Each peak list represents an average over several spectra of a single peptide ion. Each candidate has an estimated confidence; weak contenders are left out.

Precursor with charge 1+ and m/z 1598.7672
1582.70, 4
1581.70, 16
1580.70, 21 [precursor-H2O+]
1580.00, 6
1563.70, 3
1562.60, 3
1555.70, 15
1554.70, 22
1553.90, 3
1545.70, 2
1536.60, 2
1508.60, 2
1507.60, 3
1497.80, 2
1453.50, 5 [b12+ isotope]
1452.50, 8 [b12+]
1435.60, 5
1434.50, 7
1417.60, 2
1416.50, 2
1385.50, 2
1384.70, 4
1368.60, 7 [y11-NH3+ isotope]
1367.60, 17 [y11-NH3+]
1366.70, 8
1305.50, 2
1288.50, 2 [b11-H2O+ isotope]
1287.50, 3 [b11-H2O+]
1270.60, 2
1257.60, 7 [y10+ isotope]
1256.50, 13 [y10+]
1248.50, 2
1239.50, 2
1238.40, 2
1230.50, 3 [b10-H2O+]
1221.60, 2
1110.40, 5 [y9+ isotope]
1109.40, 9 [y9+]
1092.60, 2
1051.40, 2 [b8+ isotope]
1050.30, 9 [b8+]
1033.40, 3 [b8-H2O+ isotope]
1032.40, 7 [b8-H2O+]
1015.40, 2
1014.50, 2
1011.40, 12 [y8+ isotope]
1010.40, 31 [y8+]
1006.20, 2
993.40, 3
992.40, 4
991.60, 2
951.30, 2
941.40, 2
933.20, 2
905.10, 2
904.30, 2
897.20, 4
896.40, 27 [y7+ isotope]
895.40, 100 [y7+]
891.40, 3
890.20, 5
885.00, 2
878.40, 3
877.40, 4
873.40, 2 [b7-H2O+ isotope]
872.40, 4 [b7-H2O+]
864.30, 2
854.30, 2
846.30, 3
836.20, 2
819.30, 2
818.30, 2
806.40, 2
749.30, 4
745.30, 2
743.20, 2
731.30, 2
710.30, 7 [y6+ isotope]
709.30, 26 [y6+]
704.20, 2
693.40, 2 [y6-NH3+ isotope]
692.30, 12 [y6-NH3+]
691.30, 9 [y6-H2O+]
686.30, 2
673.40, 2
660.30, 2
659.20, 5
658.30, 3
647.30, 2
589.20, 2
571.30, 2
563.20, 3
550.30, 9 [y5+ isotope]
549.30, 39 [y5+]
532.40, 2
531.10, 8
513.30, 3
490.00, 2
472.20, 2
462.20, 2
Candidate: TIQFVDWC(+57.02)PTGFK
Estimated confidence: 0.99
Molecular formula: C75H107N17O20S
Calculated mass: 1597.7599 Da
Cleavages seen: 7 of 12
Order not shown by the fragments: T1-Q3, P9-F12

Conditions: Organism(s): Rattus norvegicus. Fragmented by CID. Fragment tolerance: 0.5 m/z.